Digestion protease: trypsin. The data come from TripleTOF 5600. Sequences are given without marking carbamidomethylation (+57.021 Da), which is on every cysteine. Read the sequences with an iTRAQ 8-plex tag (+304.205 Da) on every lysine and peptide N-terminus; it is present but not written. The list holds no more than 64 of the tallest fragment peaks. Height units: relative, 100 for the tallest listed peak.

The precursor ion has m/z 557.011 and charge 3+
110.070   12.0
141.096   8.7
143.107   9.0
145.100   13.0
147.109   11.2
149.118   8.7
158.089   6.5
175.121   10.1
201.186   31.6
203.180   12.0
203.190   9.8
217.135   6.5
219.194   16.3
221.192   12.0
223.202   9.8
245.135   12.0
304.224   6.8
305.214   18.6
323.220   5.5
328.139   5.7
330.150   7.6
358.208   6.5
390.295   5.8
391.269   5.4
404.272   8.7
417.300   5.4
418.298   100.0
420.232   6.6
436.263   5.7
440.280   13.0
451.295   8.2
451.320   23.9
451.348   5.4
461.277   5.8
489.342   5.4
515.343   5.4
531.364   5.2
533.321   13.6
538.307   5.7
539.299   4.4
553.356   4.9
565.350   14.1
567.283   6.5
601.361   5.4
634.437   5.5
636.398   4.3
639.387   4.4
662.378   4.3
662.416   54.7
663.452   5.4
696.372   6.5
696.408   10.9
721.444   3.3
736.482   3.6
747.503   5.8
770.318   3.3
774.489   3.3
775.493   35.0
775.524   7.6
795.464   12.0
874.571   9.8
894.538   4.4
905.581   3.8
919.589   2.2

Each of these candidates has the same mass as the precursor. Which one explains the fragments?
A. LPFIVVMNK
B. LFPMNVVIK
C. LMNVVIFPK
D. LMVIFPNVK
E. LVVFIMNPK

A. A count of matched b and y ions gives 10 for A, 3 for B, 2 for C, 2 for D and 3 for E.

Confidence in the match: 99%
Annotated peaks:
305.214  tag ion
390.295  a1
418.298  b1
451.320  y1
515.343  b2
565.350  y2
662.416  b3
696.408  y3
747.503  a4
775.493  b4
795.464  y4
874.571  b5
894.538  y5